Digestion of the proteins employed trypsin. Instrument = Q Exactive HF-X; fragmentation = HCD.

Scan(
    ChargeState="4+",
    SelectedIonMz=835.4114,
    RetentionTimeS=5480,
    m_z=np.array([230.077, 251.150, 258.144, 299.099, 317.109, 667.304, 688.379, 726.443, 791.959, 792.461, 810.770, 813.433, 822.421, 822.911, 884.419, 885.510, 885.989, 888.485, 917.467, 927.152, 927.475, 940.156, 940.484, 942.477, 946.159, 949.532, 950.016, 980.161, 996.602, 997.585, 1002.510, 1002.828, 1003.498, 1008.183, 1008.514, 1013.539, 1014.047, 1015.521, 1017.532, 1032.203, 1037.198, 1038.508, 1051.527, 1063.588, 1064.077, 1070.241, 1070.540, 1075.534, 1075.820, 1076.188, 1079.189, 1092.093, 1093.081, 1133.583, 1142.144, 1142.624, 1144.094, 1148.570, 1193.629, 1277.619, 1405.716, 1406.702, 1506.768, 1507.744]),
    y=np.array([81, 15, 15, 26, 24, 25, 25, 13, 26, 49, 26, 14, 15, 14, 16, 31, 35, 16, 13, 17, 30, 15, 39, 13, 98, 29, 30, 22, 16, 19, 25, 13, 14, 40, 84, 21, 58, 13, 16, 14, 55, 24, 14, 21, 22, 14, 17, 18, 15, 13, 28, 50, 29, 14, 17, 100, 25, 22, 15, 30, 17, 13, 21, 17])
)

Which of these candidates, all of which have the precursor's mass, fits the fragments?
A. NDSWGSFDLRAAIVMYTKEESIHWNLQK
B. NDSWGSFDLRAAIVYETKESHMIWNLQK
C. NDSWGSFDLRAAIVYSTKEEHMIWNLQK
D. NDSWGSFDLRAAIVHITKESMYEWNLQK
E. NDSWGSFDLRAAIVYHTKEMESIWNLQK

NDSWGSFDLRAAIVYHTKEMESIWNLQK, option E. Count the b and y ions that match: 10 for A, 11 for B, 11 for C, 11 for D and 17 for E.

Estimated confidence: confident
Fragment matches: 946.159 (y24^3); 1008.514 (y25^3+i); 230.077 (b2); 1037.198 (y26^3); 1008.183 (y25^3); 1277.619 (y10); 810.770 (y20^3); 299.099 (b3-H2O); 688.379 (y5); 317.109 (b3); 1148.570 (y9); 1506.768 (y12); 1075.534 (y27^3); 1405.716 (y11); 927.152 (y23^3); 888.485 (y7); 1017.532 (y8); 884.419 (b23^3); 822.421 (y13^2); 258.144 (y2-NH3)